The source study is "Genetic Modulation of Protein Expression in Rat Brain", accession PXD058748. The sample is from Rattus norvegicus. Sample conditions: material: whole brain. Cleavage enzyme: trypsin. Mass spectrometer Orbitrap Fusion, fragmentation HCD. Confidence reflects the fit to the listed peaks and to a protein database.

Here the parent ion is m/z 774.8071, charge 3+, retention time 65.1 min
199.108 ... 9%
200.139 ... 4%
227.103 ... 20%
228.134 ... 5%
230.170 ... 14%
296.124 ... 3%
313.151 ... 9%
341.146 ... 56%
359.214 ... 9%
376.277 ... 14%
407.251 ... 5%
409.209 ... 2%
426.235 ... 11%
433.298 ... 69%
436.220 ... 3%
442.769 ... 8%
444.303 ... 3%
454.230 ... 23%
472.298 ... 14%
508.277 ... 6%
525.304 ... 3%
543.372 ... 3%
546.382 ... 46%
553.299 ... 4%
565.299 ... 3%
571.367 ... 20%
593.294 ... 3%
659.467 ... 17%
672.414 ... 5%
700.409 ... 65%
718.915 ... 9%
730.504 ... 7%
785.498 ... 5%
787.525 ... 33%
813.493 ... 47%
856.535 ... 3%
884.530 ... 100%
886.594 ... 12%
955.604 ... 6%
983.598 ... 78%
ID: [TMT6plex]-ELVEIAVPENLVGAILGK[TMT6plex] - very high, 99%
PTMs: a TMT 6/10/11-plex tag on the N-terminus and a TMT 6/10/11-plex tag on K18; Formula: C101[13C]8H186N22[15N]2O30; Calculated mass: 2321.3976 Da; Cleavages seen: 14 of 17; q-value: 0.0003; Protein match: NOVA alternative splicing regulator 2 (Nova2, F1M4H5); Residues: 471-488; Neutral mass: 2321.399 Da; Stretches of unproven order: P8-L11
Annotated peaks:
* 884.530 = b6
* 983.598 = b7
* 433.298 = y2
* 700.409 = b4
* 341.146 = internal-PEN
* 813.493 = b5
* 546.382 = y3
* 787.525 = y6
* 454.230 = internal-PENL
* 227.103 = internal-PE
* 571.367 = b3
* 659.467 = y4
* 376.277 = y1
* 230.170 = whole tag
* 472.298 = b2
* 886.594 = y7
* 359.214 = b1
* 199.108 = internal-PE-CO
* 730.504 = y5
* 955.604 = a7
* 228.134 = internal-NL
* 672.414 = a4
* 785.498 = a5
* 200.139 = internal-NL-CO
* 553.299 = internal-PENLV
* 856.535 = a6
* 444.303 = a2
* 543.372 = a3